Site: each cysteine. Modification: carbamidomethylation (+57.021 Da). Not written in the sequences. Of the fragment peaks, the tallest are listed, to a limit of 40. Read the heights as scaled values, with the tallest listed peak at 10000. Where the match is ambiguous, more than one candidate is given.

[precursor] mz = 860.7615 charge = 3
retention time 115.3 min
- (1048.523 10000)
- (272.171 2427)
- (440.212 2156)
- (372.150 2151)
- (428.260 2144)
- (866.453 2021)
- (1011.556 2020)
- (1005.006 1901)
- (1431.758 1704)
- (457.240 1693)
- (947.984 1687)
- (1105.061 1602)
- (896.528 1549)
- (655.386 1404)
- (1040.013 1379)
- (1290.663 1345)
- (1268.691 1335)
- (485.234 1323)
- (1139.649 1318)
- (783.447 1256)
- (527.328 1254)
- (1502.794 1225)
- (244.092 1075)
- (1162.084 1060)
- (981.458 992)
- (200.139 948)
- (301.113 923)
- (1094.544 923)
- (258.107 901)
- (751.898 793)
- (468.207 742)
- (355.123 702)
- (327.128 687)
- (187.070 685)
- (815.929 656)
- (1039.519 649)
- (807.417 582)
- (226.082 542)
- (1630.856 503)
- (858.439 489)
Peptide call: AGENISNYTQAYEKDLQQVGVPR
Confidence: 99%
Theoretical neutral mass: 2579.2616 Da | Explained intensity: 87% | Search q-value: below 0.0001 | Protein's organism: Pseudomonas aeruginosa
Interpreted peaks:
mz,ion
272.171,y2
428.260,y4
527.328,y5
655.386,y6
783.447,y7
896.528,y8
1011.556,y9
1139.649,y10
1268.691,y11
1431.758,y12
1502.794,y13
751.898,y13^2
1630.856,y14
815.929,y14^2
866.453,y15^2
947.984,y16^2
1005.006,y17^2
1048.523,y18^2
1105.061,y19^2
1162.084,y20^2
258.107,b3
372.150,b4
485.234,b5
807.417,y14-NH3^2
1039.519,y18-H2O^2
1040.013,y18-NH3^2
355.123,b4-NH3
468.207,b5-NH3
457.240,a5
187.070,int(GE)
226.082,int(EN-H2O)
244.092,int(EN)
301.113,int(GEN)

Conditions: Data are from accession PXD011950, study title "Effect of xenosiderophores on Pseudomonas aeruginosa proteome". Derived from Pseudomonas aeruginosa PAO1. The protease used was trypsin. Analysis was carried out on Q Exactive.